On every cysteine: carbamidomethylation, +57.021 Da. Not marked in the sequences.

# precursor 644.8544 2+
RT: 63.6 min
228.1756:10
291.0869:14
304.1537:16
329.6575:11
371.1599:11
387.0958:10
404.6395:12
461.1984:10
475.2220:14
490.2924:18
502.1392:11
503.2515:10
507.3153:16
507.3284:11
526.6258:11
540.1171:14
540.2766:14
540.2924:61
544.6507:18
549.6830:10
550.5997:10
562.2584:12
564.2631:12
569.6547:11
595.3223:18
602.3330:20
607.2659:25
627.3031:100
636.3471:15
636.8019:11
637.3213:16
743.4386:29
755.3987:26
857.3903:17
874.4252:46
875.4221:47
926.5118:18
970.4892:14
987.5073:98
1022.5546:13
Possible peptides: {"KYEADPIGIIGL": 0.50}
Labelled peaks: 607.2659 b(5) | 874.4252 b(8) | 987.5073 b(9) | 475.2220 b(4)-NH3 | 857.3903 b(8)-NH3 | 970.4892 b(9)-NH3 | 636.3471 p-NH3 2+ | 875.4221 b(8) isotope

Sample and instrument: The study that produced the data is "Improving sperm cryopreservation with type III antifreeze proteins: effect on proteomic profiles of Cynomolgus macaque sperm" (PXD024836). Recorded for this sample: organism: Macaca fascicularis; material: sperm. Enzyme: trypsin. For these measurements the instrument was timsTOF Pro.